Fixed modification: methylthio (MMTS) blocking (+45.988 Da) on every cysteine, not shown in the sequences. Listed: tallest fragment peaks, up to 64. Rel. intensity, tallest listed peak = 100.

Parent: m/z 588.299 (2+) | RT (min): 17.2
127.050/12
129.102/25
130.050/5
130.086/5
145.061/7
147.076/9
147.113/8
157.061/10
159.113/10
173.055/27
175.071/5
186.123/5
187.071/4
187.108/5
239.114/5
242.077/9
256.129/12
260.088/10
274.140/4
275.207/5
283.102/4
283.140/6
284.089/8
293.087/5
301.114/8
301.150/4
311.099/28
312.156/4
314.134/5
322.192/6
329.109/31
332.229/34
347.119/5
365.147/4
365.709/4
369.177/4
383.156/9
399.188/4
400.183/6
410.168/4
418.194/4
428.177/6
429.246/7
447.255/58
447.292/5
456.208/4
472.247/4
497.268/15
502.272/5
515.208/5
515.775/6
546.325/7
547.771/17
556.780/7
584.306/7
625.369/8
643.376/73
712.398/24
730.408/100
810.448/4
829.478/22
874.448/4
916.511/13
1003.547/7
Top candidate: GDSSVSPVN[Deamidated]GKK
How sure: 99%
PTMs: deamidation on N9 | Molecular formula: C48H82N14O20 | Explained intensity: 77% | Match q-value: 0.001 | Protein's organism: Marchantia polymorpha | Order taken from the database: G1-D2
Peak identities:
| m/z | ion |
|---|---|
| 129.10 | y1-H2O |
| 130.09 | y1-NH3 |
| 145.06 | a2 |
| 147.08 | int(SS-CO) |
| 147.11 | y1 |
| 157.06 | int(SS-H2O) |
| 159.11 | int(SV-CO) |
| 173.06 | b2 |
| 175.07 | int(SS) |
| 186.12 | int(GK) |
| 187.11 | int(SV) |
| 242.08 | b3-H2O |
| 256.13 | int(SSV-H2O) |
| 260.09 | b3 |
| 274.14 | int(SSV) |
| 275.21 | y2 |
| 301.15 | int(N[Deamidated]GK) |
| 312.16 | int(PVN[Deamidated]) |
| 322.19 | y6^2 |
| 329.11 | b4-H2O |
| 332.23 | y3 |
| 347.12 | b4 |
| 365.71 | y7^2 |
| 369.18 | int(PVN[Deamidated]G) |
| 399.19 | int(SPVN[Deamidated]) |
| 428.18 | b5-H2O |
| 429.25 | y4-H2O |
| 447.26 | y4 |
| 497.27 | int(PVN[Deamidated]GK) |
| 502.27 | y10^2 |
| 515.21 | b6-H2O |
| 546.33 | y5 |
| 643.38 | y6 |
| 712.40 | y7-H2O |
| 730.41 | y7 |
| 829.48 | y8 |
| 916.51 | y9 |
| 1003.55 | y10 |

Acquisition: The material is from Marchantia polymorpha. For digestion, trypsin was used. Instrument used: Orbitrap Exploris 480. Fragmentation used: HCD.